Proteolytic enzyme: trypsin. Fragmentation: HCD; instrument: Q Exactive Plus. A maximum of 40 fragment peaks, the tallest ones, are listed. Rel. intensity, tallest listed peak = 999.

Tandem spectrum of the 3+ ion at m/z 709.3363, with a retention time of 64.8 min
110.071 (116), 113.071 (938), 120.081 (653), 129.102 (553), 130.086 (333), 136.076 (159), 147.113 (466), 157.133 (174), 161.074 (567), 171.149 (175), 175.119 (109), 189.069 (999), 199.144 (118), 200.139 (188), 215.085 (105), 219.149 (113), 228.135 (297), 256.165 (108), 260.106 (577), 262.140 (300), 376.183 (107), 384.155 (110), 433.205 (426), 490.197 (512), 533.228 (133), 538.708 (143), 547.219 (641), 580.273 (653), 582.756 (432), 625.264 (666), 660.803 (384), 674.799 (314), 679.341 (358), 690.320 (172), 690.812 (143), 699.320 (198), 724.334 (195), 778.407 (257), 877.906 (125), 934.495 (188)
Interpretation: GMALNLEPDNVGVVVFGNDK, carrying a calcium ion in place of two protons (+37.947 Da) at an undetermined site 0.90
Neutral mass: 2124.987 Da
Assigned peaks: 120.081 immonium F, 129.102 y1-H2O, 130.086 y1-NH3, 147.113 y1, 161.074 a2, 171.149 internal VV-CO, 189.069 b2, 199.144 internal VV, 200.139 internal LN-CO, 228.135 internal LN, 256.165 internal VGV, 260.106 b3, 262.140 y2, 376.183 y3, 433.205 y4, 580.273 y5, 679.341 y6, 778.407 y7, 934.495 y9